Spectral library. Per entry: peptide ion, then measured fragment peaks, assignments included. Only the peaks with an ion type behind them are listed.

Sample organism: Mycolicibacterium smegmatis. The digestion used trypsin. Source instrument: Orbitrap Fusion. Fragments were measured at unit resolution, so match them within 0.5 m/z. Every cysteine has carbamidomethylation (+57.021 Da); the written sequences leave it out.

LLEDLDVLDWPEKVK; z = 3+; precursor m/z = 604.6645
129.1=19.8 = y1-18,
147.1=13.3 = y1,
159.1=32.8 = W immonium,
199.1=100.0 = a2,
227.1=49.0 = b2,
229.2=12.0 = y2-17,
246.2=18.8 = y2,
374.4=16.2 = y3,
393.9=10.0 = y6^2,
556.3=13.3 = a5,
600.3=61.2 = y5,
601.2=20.5 = y5 M+1,
699.3=7.9 = b6,
786.5=53.3 = y6,
787.4=17.3 = y6 M+1,
793.7=9.0 = y13^2,
850.0=7.6 = y14^2,
901.5=42.6 = y7,
902.5=19.8 = y7 M+1,
1014.6=42.9 = y8,
1015.6=16.3 = y8 M+1,
1113.7=16.5 = y9,
1114.6=8.3 = y9 M+1,
1228.8=13.4 = y10,
1229.7=11.5 = y10 M+1
Reliability: 99%

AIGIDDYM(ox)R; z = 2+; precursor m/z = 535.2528
136.1=3.7 = Y immonium,
157.1=100.0 = a2,
175.2=23.8 = y1,
185.1=20.2 = b2,
242.1=17.7 = b3,
327.3=3.4 = a4,
485.2=9.6 = y3,
486.2=4.1 = y3 M+1,
600.3=7.2 = y4,
715.3=27.6 = y5,
716.3=3.3 = y5 M+1,
828.4=4.0 = y6,
885.4=36.5 = y7,
886.3=11.9 = y7 M+1
Reliability: 99%

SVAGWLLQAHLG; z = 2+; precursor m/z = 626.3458
159.1=100.0 = W immonium,
171.1=5.6 = y2-18,
187.1=44.3 = b2,
297.2=8.0 = b4-18,
315.2=15.8 = b4,
326.3=21.3 = y3,
397.3=11.1 = y4,
483.3=4.1 = b5-18,
508.3=6.9 = y5-17,
525.4=8.6 = y5,
638.4=19.2 = y6,
639.3=4.2 = y6 M+1,
751.5=15.6 = y7,
752.5=4.2 = y7 M+1,
937.5=3.7 = y8,
994.6=6.8 = y9,
995.5=3.2 = y9 M+1,
1065.6=9.8 = y10,
1066.5=3.4 = y10 M+1
Reliability: 99%

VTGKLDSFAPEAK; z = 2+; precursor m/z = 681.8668
129.1=100.0 = y1-18,
147.2=23.1 = y1,
173.2=23.7 = a2,
183.1=6.0 = b2-18,
200.2=9.9 = y2-18,
201.2=15.5 = b2,
218.1=55.1 = y2,
369.3=6.0 = b4-17,
444.3=98.9 = y4,
445.3=23.4 = y4 M+1,
499.4=29.6 = b5,
515.3=20.5 = y5,
662.5=11.6 = y6,
749.4=28.3 = y7,
750.5=13.5 = y7 M+1,
820.6=4.0 = a8,
864.5=43.1 = y8,
865.4=26.4 = y8 M+1,
901.6=6.8 = b9-18,
919.6=10.0 = b9,
959.6=6.2 = y9-18,
977.6=34.8 = y9,
1105.8=4.0 = y10,
1162.7=13.9 = y11,
1163.6=9.8 = y11 M+1
Reliability: 99%